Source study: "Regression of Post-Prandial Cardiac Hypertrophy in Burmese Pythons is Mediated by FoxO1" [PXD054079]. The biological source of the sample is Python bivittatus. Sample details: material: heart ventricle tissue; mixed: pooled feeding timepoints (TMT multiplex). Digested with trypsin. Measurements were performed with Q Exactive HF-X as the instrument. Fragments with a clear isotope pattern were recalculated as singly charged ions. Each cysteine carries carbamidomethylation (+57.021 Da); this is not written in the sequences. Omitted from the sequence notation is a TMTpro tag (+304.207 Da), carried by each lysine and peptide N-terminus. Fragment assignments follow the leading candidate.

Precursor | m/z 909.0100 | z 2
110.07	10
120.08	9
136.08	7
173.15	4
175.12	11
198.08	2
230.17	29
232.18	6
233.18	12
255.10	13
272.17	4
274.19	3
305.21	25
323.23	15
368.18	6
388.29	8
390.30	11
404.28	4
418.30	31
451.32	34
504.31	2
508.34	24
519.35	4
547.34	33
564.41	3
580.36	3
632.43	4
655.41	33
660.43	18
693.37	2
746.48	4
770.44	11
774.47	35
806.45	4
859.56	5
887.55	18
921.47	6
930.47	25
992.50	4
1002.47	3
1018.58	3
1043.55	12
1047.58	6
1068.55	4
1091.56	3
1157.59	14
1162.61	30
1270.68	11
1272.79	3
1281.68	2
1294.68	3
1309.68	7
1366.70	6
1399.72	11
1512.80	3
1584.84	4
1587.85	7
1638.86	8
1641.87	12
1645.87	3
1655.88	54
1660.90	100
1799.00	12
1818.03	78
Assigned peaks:
451.32 y1 +K
508.34 y2 +G
655.41 y3 +F
770.44 y4 +D
930.47 y5 +C
1043.55 y6 +I
1157.59 y7 +N
1270.68 y8 +L
1399.72 y9 +E
418.30 b1 +L
547.34 b2 +E
660.43 b3 +L
774.47 b4 +N
887.55 b5 +I
1047.58 b6 +C
1162.61 b7 +D
1309.68 b8 +F
1366.70 b9 +G
390.30 a1
519.35 a2
632.43 a3
746.48 a4
859.56 a5
1281.68 a8
120.08 imm(F)
305.21 cleaved tag
Candidates:
  LELNICDFGK 99%
PTMs: only the fixed ones | Formula: C69[13C]14H135N15[15N]4O23S | Calculated monoisotopic mass: 1816.0050 Da | Share of listed intensity explained: 48% | Cleavages seen: 9 of 9 | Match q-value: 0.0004 | Precursor neutral mass: 1816.005 Da | Order not shown by the fragments: none